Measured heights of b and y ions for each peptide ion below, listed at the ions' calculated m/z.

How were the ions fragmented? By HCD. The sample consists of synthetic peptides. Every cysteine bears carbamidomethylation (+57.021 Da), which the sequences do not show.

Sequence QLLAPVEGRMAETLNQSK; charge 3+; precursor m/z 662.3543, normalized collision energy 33
147.113	203 [y1]
234.145	165 [y2]
242.150	188 [b2]
355.234	123 [b3]
476.246	94 [y4]
589.330	24 [y5]
617.814	119 [y11^2+]
682.335	256 [y12^2+]
731.870	167 [y13^2+]
780.396	999 [y14^2+]
812.430	40 [b15^2+]
815.914	316 [y15^2+]
872.457	452 [y16^2+]

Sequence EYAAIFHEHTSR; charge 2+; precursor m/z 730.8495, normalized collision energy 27
175.119	57 [y1]
262.151	52 [y2]
293.113	167 [b2]
363.199	111 [y3]
364.150	273 [b3]
383.683	57 [y6^2+]
435.187	387 [b4]
457.217	173 [y7^2+]
500.258	250 [y4]
513.759	175 [y8^2+]
548.271	145 [b5]
549.278	330 [y9^2+]
584.797	464 [y10^2+]
629.300	293 [y5]
666.328	195 [y11^2+]
695.340	52 [b6]
766.359	575 [y6]
832.399	65 [b7]
913.427	999 [y7]
961.441	91 [b8]
1026.512	328 [y8]
1097.549	209 [y9]
1168.586	182 [y10]
1199.548	13 [b10]
1286.580	10 [b11]

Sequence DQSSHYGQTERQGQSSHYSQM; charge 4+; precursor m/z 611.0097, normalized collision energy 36
150.058	999 [y1]
244.093	839 [b2]
278.112	97 [b5^2+]
278.117	97 [y2]
331.125	88 [b3]
365.149	63 [y3]
388.154	129 [b7^2+]
528.212	42 [y4]
555.216	100 [b5]
567.228	20 [b10^2+]
575.253	47 [y15^3+]
629.608	233 [y16^3+]
638.609	216 [b17^3+]
645.279	41 [b11^2+]
665.271	41 [y5]
675.294	100 [y17^3+]
692.963	170 [b18^3+]
704.305	78 [y18^3+]
718.279	71 [b6]
721.974	386 [b19^3+]
733.315	190 [y19^3+]
752.303	65 [y6]
764.660	166 [b20^3+]
769.836	81 [y13^2+]
775.301	34 [b7]
801.848	64 [b14^2+]
845.364	125 [b15^2+]
862.376	103 [y15^2+]
888.880	158 [b16^2+]
943.908	140 [y16^2+]
957.410	124 [b17^2+]

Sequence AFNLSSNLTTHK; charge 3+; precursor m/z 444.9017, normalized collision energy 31
147.113	141 [y1]
219.113	330 [b2]
243.637	21 [y4^2+]
284.172	360 [y2]
300.179	11 [y5^2+]
333.156	150 [b3]
357.201	48 [y6^2+]
385.219	271 [y3]
400.717	76 [y7^2+]
444.233	216 [y8^2+]
446.240	26 [b4]
486.267	559 [y4]
500.775	120 [y9^2+]
533.272	7 [b5]
557.796	70 [y10^2+]
599.351	230 [y5]
631.330	9 [y11^2+]
713.394	217 [y6]
734.347	11 [b7]
800.426	443 [y7]
887.458	999 [y8]
1000.542	74 [y9]
1114.585	9 [y10]

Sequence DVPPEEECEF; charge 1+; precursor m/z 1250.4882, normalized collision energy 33
215.103	23 [b2]
312.155	24 [b3]
455.159	47 [y3]
939.340	132 [y7]
1036.393	999 [y8]

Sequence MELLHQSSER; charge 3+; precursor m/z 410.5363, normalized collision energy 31
175.119	160 [y1]
261.090	159 [b2]
304.162	10 [y2]
372.175	999 [y6^2+]
374.174	46 [b3]
391.194	68 [y3]
420.208	68 [b7^2+]
428.717	240 [y7^2+]
478.226	457 [y4]
485.259	218 [y8^2+]
549.781	223 [y9^2+]
606.284	747 [y5]
743.343	523 [y6]
839.408	9 [b7]
856.427	147 [y7]

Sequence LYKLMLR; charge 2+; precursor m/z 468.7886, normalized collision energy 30
175.119	202 [y1]
277.155	79 [b2]
288.203	39 [y2]
330.715	331 [y5^2+]
405.250	14 [b3]
412.247	218 [y6^2+]
419.243	247 [y3]
518.334	38 [b4]
532.328	704 [y4]
660.423	999 [y5]
823.486	144 [y6]

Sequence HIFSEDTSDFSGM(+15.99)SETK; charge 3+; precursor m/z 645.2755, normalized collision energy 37
147.113	242 [y1]
248.160	349 [y2]
251.150	999 [b2]
377.203	74 [y3]
398.219	241 [b3]
464.235	306 [y4]
485.251	165 [b4]
611.271	88 [y5]
614.293	404 [b5]
668.292	503 [y6]
729.320	783 [b6]
755.324	703 [y7]
902.392	238 [y8]
1017.419	134 [y9]
1032.427	463 [b9]

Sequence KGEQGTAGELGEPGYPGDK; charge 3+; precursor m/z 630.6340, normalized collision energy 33
147.113	74 [y1]
186.124	17 [b2]
262.140	35 [y2]
301.151	22 [b6^2+]
315.166	21 [b3]
319.161	67 [y3]
365.180	18 [b8^2+]
367.179	667 [y7^2+]
416.214	961 [y4]
429.701	36 [b9^2+]
443.225	25 [b4]
500.246	27 [b5]
514.754	20 [b11^2+]
579.275	112 [b12^2+]
579.277	112 [y5]
601.294	57 [b6]
636.299	162 [y6]
672.331	127 [b7]
729.353	147 [b8]
733.352	999 [y7]
858.395	706 [b9]
862.394	45 [y8]
919.416	203 [y9]
971.479	112 [b10]
1028.501	165 [b11]
1032.500	29 [y10]
1157.543	135 [b12]

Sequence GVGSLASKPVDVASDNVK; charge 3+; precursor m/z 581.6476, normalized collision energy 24
147.113	61 [y1]
157.097	241 [b2]
214.119	62 [b3]
301.151	88 [b4]
317.164	8 [y6^2+]
360.224	21 [y3]
366.698	27 [y7^2+]
399.229	12 [b9^2+]
414.235	60 [b5]
475.251	23 [y4]
485.272	28 [b6]
506.277	49 [b11^2+]
522.272	77 [y10^2+]
555.811	16 [b12^2+]
562.283	141 [y5]
572.304	87 [b7]
586.320	70 [y11^2+]
629.836	209 [y12^2+]
633.320	210 [y6]
634.846	11 [b14^2+]
665.354	597 [y13^2+]
721.896	343 [y14^2+]
732.389	63 [y7]
765.412	143 [y15^2+]
793.923	999 [y16^2+]
847.416	69 [y8]
946.484	17 [y9]
1011.547	46 [b11]
1043.537	121 [y10]

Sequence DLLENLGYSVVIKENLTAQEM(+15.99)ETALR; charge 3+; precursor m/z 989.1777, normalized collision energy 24
175.119	157 [y1]
229.118	923 [b2]
288.203	92 [y2]
342.202	582 [b3]
359.240	125 [y3]
460.288	117 [y4]
471.245	292 [b4]
497.237	87 [y8^2+]
532.756	95 [y9^2+]
583.280	73 [y10^2+]
585.288	289 [b5]
589.330	79 [y5]
639.822	25 [y11^2+]
696.843	31 [y12^2+]
698.372	547 [b6]
736.366	154 [y6]
755.393	81 [b7]
787.427	38 [b14^2+]
825.412	378 [y14^2+]
844.449	45 [b15^2+]
865.408	272 [y7]
881.954	261 [y15^2+]
900.991	100 [b16^2+]
918.457	104 [b8]
931.488	234 [y16^2+]
951.515	29 [b17^2+]
981.022	166 [y17^2+]
993.467	341 [y8]
1024.538	401 [y18^2+]
1064.504	345 [y9]
1106.070	205 [y19^2+]
1134.581	999 [y20^2+]
1165.552	363 [y10]
1191.123	171 [y21^2+]
1203.626	56 [b11]
1248.144	255 [y22^2+]
1278.636	102 [y11]
1304.147	158 [b23^2+]
1312.665	211 [y23^2+]
1316.710	35 [b12]
1369.208	51 [y24^2+]
1392.679	82 [y12]
1521.721	71 [y13]
1649.816	44 [y14]

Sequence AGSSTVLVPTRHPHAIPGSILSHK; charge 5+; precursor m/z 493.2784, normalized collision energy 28
129.066	404 [b2]
147.113	113 [y1]
216.098	135 [b3]
242.648	144 [y4^2+]
284.172	104 [y2]
299.190	76 [y5^2+]
342.706	66 [y6^2+]
371.204	375 [y3]
419.575	182 [y12^3+]
419.743	585 [y8^2+]
435.242	40 [b13^3+]
484.288	755 [y4]
583.329	999 [y16^3+]
597.372	135 [y5]
616.352	236 [y17^3+]
628.859	87 [y12^2+]
654.046	349 [y18^3+]
687.069	313 [y19^3+]
720.752	237 [y20^3+]
741.425	150 [y7]
749.762	136 [y21^3+]
812.950	53 [b16^2+]
825.963	48 [y15^2+]
838.478	539 [y8]
874.489	229 [y16^2+]